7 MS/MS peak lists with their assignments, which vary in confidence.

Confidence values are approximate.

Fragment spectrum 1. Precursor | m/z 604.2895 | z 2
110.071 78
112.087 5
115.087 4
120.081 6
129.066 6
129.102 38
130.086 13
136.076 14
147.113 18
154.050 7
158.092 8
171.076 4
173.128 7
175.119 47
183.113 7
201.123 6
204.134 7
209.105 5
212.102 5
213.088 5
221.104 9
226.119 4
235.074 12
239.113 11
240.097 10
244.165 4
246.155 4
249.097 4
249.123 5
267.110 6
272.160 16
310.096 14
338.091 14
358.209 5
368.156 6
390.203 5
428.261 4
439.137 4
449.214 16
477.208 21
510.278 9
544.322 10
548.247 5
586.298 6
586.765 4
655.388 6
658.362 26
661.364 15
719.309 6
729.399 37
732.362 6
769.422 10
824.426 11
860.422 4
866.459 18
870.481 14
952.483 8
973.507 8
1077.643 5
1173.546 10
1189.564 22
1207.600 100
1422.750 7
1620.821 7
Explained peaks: 175.119 is y1 +R, 732.362 is y6, 860.422 is y7 +Q, 973.507 is y8 +L, 235.074 is b2 +SM(+15.99), 719.309 is b6, 158.092 is y1-NH3, 171.076 is b2-CH4SO, 112.087 is immonium R-NH3
Putative IDs:
- SM(+15.99)LQNEVTNR: 0.75
- something unlisted: 0.25

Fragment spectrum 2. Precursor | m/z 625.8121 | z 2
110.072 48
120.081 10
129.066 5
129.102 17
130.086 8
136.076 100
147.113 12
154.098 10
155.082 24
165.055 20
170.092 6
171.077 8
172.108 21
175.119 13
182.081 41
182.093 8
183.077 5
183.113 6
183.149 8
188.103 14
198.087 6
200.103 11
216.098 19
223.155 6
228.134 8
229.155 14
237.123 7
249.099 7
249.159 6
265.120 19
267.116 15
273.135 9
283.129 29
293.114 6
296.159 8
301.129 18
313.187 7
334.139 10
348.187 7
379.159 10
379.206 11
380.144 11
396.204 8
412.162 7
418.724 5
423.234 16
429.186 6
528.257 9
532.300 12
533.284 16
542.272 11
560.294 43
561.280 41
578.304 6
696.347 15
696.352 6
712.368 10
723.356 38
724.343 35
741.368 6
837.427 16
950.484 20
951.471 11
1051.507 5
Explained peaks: 182.081 is y1 +Y, 283.129 is y2 +T, 200.103 is b2 +QA, 313.187 is b3 +L, 578.304 is b5 +QH, 741.368 is b6 +Y, 265.120 is y2-H2O, 379.159 is y3-H2O, 380.144 is y3-NH3, 182.093 is b2-H2O, 183.077 is b2-NH3, 296.159 is b3-NH3, 423.234 is b4-H2O, 560.294 is b5-H2O, 561.280 is b5-NH3, 723.356 is b6-H2O, 724.343 is b6-NH3, 837.427 is b7-NH3, 418.724 is b7-H2O 2+, 950.484 is b8-H2O, 951.471 is b8-NH3, 172.108 is a2, 188.103 is NT-CO internal, 198.087 is NT-H2O internal, 216.098 is NT internal, 228.134 is LN internal, 273.135 is HY-CO internal, 301.129 is HY internal, 379.206 is LQH internal, 429.186 is QHY internal, 528.257 is HYLN internal, 542.272 is LQHY internal, 110.072 is immonium H, 136.076 is immonium Y
Putative IDs:
- QALQHYLNTY: 0.99
PTMs: none; Monoisotopic mass: 1249.6091 Da; Backbone bonds with an ion: 6 of 9

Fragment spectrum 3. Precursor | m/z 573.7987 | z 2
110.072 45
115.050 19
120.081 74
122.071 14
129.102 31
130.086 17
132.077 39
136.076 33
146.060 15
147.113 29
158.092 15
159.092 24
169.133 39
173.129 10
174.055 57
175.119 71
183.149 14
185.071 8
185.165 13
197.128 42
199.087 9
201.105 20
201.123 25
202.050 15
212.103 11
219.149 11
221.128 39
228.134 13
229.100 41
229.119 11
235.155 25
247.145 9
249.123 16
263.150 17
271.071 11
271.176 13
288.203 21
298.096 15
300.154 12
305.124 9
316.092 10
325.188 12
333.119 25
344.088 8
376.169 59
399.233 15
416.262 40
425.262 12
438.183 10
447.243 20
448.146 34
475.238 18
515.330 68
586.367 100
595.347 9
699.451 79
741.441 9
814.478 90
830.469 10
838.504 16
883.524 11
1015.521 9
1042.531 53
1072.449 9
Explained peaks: 175.119 is y1 +R, 288.203 is y2 +L, 416.262 is y3 +Q, 515.330 is y4 +V, 586.367 is y5 +A, 699.451 is y6 +L, 814.478 is y7 +D, 333.119 is b2 +NW(+31.99), 448.146 is b3 +D, 158.092 is y1-NH3, 271.176 is y2-NH3, 399.233 is y3-NH3, 1015.521 is y8-NH3, 316.092 is b2-NH3, 305.124 is a2, 300.154 is DLA internal, 159.092 is immonium W
Putative IDs:
- NW(+31.99)DLAVQLR: 0.90
PTMs: dioxidation on W2; Monoisotopic mass: 1145.5829 Da; Backbone bonds with an ion: 7 of 8

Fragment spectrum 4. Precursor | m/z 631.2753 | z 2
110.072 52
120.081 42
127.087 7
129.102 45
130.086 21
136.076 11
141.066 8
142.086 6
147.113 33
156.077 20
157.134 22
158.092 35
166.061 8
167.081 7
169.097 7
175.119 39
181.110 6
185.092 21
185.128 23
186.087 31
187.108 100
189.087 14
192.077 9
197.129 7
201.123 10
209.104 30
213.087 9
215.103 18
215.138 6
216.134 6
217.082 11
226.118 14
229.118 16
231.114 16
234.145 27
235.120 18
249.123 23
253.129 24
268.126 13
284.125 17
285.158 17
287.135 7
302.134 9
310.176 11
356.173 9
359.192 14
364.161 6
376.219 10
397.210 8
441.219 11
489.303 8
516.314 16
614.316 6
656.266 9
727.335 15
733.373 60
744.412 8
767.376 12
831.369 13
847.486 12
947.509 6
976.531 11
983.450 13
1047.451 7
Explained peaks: 147.113 is y1 +K, 310.176 is y2 +Y, 441.219 is y3 +M, 831.369 is y7, 1047.451 is y9 +SE, 215.103 is b2 +DV, 302.134 is b3 +S, 129.102 is y1-H2O, 130.086 is y1-NH3, 364.161 is y6-NH3 2+, 767.376 is y7-CH4SO, 983.450 is y9-CH4SO, 284.125 is b3-H2O, 187.108 is a2, 136.076 is immonium Y
Putative IDs:
- DVSESGM(+15.99)VMYK: 0.80
- DVTDSGM(+15.99)VMYK: 0.10
- DVSESGMVM(+15.99)YK: 0.05

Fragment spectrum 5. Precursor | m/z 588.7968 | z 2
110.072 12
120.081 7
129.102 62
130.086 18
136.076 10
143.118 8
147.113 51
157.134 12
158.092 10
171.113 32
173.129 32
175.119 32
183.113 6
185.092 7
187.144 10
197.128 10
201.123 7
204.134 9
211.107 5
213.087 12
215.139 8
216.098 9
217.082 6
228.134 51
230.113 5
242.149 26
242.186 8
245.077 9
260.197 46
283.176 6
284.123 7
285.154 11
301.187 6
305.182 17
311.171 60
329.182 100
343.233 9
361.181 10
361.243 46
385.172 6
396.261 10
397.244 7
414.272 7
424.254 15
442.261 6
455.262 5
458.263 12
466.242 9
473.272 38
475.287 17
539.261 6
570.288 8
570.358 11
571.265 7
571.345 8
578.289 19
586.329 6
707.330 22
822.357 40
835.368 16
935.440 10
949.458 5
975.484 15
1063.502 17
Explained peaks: 175.119 is y1 +R, 578.289 is y6, 707.330 is y7 +E, 822.357 is y8 +D, 935.440 is y9 +I, 1063.502 is y11 +GA, 171.113 is b2 +IG, 242.149 is b3 +A, 158.092 is y1-NH3, 143.118 is a2
Putative IDs:
- IGAIDEGTSSAR: 0.99
PTMs: none; Monoisotopic mass: 1175.5782 Da; Backbone bonds with an ion: 7 of 11

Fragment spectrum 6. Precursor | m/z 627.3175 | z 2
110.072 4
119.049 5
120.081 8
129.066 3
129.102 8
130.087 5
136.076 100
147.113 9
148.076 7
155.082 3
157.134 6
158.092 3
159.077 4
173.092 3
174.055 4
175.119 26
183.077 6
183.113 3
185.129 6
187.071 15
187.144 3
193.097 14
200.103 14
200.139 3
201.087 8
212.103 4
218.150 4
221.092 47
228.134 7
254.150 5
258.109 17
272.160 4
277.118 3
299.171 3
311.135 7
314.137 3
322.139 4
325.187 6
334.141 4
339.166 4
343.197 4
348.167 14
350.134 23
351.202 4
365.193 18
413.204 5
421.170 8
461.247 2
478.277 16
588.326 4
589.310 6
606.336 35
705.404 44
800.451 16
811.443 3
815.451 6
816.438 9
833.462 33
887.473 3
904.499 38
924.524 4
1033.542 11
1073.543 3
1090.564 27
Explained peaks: 175.119 is y1 +R, 365.193 is y2 +W(+3.99), 478.277 is y3 +I, 606.336 is y4 +Q, 705.404 is y5 +V, 833.462 is y6 +Q, 904.499 is y7 +A, 1033.542 is y8 +E, 1090.564 is y9 +G, 221.092 is b2 +YG, 350.134 is b3 +E, 421.170 is b4 +A, 158.092 is y1-NH3, 348.167 is y2-NH3, 461.247 is y3-NH3, 588.326 is y4-H2O, 589.310 is y4-NH3, 816.438 is y6-NH3, 887.473 is y7-NH3, 1073.543 is y9-NH3, 193.097 is a2, 322.139 is a3, 159.077 is GE-CO internal, 173.092 is EA-CO internal, 183.077 is EA-H2O internal, 187.071 is GE internal, 200.103 is AQ internal, 200.139 is QV-CO internal, 201.087 is EA internal, 228.134 is QV internal, 258.109 is GEA internal, 299.171 is AQV internal, 136.076 is immonium Y
Putative IDs:
- YGEAQVQIW(+3.99)R: 0.90
PTMs: oxidation to kynurenine on W9; Monoisotopic mass: 1252.6200 Da; Backbone bonds with an ion: 9 of 9

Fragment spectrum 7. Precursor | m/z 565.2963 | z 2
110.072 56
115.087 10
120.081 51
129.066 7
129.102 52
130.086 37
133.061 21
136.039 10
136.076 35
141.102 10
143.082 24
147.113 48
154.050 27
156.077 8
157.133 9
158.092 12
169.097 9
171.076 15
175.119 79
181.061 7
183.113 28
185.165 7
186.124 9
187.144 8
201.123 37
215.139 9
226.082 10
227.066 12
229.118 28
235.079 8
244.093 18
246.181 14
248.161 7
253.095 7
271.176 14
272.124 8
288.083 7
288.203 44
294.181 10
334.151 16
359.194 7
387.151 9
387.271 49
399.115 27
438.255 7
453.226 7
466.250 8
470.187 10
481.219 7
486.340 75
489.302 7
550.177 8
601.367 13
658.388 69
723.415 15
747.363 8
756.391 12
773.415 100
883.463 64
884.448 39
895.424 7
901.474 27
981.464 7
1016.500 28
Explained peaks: 175.119 is y1 +R, 288.203 is y2 +L, 387.271 is y3 +V, 486.340 is y4 +V, 601.367 is y5 +D, 658.388 is y6 +G, 773.415 is y7 +N(+0.98), 901.474 is y8 +Q, 1016.500 is y9 +D, 229.118 is b2 +LD, 158.092 is y1-NH3, 271.176 is y2-NH3, 756.391 is y7-NH3, 883.463 is y8-H2O, 884.448 is y8-NH3, 201.123 is a2, 244.093 is DQ internal, 272.124 is GDV internal, 288.083 is N(+0.98)GD internal, 387.151 is N(+0.98)GDV internal
Putative IDs:
- LDQN(+0.98)GDVVLR: 0.99
PTMs: deamidation on N4; Monoisotopic mass: 1128.5775 Da; Backbone bonds with an ion: 9 of 9; Protein: MOXD1 homolog 1 (LOC118271857, A0A9R0DLZ4); Residues: 86-95; Organism: Spodoptera frugiperda

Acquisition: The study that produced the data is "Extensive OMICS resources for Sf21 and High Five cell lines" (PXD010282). The study covers Spodoptera frugiperda and Trichoplusia ni. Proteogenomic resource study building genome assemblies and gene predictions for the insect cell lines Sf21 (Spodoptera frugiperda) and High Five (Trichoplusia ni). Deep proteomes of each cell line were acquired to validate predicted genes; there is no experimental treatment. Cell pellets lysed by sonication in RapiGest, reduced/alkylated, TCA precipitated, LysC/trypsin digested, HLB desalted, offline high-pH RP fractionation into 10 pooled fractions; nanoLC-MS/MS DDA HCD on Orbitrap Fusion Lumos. Proteolytic enzyme: trypsin. Processing: isotope clusters collapsed and converted to charge 1; other peaks left as measured.